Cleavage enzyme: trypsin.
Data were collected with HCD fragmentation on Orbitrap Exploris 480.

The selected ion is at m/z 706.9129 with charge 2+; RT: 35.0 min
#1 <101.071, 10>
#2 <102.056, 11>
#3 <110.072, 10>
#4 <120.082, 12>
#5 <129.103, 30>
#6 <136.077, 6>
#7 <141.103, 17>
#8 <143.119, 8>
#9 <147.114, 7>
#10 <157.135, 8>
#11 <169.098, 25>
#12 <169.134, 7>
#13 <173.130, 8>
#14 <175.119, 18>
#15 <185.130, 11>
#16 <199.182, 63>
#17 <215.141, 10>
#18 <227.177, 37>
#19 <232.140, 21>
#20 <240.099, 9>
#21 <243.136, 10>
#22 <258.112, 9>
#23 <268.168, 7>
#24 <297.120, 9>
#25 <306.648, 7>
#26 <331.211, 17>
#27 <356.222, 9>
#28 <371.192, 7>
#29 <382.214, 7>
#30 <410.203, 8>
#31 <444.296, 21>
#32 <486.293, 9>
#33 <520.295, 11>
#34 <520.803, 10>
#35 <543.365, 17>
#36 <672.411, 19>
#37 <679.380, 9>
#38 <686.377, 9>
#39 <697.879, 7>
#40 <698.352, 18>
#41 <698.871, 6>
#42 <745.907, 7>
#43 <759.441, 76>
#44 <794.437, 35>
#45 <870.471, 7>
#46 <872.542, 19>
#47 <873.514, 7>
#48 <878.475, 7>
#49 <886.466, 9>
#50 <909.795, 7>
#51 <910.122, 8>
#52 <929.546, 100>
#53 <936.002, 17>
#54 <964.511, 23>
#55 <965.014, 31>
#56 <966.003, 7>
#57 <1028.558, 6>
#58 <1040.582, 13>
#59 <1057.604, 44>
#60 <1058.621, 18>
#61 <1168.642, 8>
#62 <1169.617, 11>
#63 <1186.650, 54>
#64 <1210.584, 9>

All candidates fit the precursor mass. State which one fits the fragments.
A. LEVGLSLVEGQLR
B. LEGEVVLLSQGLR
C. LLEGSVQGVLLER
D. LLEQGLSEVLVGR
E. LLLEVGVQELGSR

Select D (LLEQGLSEVLVGR). Ion types: b and y; matched: 2 for A, 2 for B, 5 for C, 12 for D and 3 for E.

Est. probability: 99%
Labelled peaks: {"imm Q": 101.071, "imm E": 102.056, "y1": 175.119, "a2": 199.182, "int LE-CO": 215.141, "b2": 227.177, "y2": 232.140, "int EQ-H2O": 240.099, "int LE": 243.136, "int EQ": 258.112, "y3": 331.211, "b3": 356.222, "int LEQ": 371.192, "y4": 444.296, "y5": 543.365, "y6": 672.411, "y7": 759.441, "y9": 929.546, "y10-NH3": 1040.582, "y10": 1057.604, "y11-H2O": 1168.642, "y11-NH3": 1169.617, "y11": 1186.650}